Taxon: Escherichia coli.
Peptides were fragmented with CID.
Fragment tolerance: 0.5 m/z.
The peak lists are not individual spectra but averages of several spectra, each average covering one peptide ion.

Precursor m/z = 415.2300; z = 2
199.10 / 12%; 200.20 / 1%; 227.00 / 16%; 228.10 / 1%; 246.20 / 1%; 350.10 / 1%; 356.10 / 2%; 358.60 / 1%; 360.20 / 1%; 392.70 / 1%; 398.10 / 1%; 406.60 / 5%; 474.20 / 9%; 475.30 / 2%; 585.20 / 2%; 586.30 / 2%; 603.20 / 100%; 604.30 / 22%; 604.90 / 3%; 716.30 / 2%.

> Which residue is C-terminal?
Arginine (R)

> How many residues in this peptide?
Peptide length = 7 residues.

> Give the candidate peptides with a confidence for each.
1. LIENNAR [99%]

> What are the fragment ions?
[(603.20, "y5"), (604.30, "y5 isotope"), (227.00, "b2"), (199.10, "a2"), (474.20, "y4"), (586.30, "y5-NH3"), (716.30, "y6"), (475.30, "y4 isotope")]

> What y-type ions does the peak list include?
y4, y5 and y6.

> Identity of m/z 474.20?
It is y4 at m/z 474.20: the last 4 residues (NNAR), charge 1+.

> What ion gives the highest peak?
The ion y5 gives the peak at m/z 603.20; it corresponds to the last 5 residues (ENNAR), charge 1+.

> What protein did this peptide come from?
Inducible lysine decarboxylase (cadA, P0A9H3), residues 45 to 51.